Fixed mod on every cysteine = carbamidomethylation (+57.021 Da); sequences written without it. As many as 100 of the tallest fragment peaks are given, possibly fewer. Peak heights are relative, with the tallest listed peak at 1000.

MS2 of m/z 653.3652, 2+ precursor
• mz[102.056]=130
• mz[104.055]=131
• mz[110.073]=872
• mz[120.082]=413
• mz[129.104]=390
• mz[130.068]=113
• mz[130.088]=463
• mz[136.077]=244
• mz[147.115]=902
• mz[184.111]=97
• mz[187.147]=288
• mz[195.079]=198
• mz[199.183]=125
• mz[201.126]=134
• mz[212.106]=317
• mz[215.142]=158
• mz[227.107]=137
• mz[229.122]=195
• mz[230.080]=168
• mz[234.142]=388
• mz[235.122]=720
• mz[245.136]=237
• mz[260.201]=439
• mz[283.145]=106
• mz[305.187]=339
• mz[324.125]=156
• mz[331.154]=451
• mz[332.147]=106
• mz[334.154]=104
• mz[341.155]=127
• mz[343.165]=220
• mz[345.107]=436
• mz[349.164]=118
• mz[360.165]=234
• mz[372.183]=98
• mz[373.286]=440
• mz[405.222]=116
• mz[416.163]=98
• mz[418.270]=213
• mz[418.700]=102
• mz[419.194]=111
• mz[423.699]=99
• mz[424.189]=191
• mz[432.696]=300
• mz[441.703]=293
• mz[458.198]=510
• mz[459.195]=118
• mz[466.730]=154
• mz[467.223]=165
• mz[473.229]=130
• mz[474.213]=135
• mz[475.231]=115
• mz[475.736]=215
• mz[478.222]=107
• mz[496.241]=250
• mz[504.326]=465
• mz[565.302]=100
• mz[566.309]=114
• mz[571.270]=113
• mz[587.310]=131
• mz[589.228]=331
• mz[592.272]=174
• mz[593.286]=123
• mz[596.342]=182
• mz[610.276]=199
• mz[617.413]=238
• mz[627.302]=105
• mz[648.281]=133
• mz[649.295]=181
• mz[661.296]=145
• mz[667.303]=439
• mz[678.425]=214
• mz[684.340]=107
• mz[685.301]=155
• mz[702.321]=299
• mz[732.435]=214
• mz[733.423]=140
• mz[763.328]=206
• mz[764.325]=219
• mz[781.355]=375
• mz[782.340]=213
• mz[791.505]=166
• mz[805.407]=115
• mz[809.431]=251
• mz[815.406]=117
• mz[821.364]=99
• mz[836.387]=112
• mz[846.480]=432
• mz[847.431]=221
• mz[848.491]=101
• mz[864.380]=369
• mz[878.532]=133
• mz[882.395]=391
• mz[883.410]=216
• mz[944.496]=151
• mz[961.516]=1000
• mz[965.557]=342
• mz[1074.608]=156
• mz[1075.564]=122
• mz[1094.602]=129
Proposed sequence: NPESSLFIIASK (confident, 99%)
Modifications: none
Formula: C59H96N14O19
Share of listed intensity explained: 23%
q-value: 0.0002
Source protein: Glucose-6-phosphate isomerase (GPI, P06744)
Residues: 200-211
Observed mass: 1304.716 Da
Cleavage: one end was not made by the enzyme
Residues the ladder does not order: F7-I8
Fragment ions:
ion	m/z
immonium E	102.056
immonium F	120.082
y1-H2O	129.104
y1-NH3	130.088
y1	147.115
a2	184.111
b2-NH3	195.079
b2	212.106
y2	234.142
y3	305.187
b3-NH3	324.125
b3	341.155
y4	418.270
y11++	596.342
b6-H2O	610.276
y6	678.425
y7	791.505
y8	878.532
y9	965.557
y10	1094.602

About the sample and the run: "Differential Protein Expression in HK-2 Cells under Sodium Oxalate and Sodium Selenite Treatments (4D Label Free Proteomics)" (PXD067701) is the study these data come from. Material from Homo sapiens was analysed. Sample conditions: strain: HK-2; material: cells. The digest was prepared with trypsin. Fragment spectra were generated by HCD and measured on Q Exactive.